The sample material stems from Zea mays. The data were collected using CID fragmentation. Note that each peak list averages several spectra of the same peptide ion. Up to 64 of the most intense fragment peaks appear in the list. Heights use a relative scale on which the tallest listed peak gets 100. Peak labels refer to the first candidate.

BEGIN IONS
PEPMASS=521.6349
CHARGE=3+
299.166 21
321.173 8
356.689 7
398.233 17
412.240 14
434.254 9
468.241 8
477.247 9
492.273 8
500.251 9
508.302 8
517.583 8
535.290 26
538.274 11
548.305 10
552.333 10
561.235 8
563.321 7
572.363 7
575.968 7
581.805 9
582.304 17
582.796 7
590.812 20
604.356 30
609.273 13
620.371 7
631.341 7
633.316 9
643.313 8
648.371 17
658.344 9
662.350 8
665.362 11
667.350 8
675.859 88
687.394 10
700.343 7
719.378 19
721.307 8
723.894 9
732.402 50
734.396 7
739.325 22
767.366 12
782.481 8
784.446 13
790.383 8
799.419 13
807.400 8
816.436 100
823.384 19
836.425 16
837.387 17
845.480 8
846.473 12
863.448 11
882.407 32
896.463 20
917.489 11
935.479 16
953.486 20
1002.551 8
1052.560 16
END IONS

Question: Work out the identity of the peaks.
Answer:
- 321.173: y3 +SSK
- 434.254: y4 +I
- 604.356: y6 +IG
- 719.378: y7 +D
- 816.436: y8 +P
- 953.486: y9 +H
- 477.247: y9^2
- 1052.560: y10 +V
- 590.812: y11^2 +Q
- 675.859: y12^2 +K[Acetyl]
- 732.402: y13^2 +L
- 665.362: b12^2
- 799.419: y8-17
- 935.479: y9-18
- 468.241: y9-18^2
- 581.805: y11-18^2
- 582.304: y11-17^2
- 667.350: y12-17^2
- 723.894: y13-17^2
- 299.166: internal K[Acetyl]Q
- 398.233: internal K[Acetyl]QV
- 535.290: internal K[Acetyl]QVH
- 582.796: y11-17^2 iso1

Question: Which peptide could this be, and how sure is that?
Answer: VLK[Acetyl]QVHPDIGISSK (99%)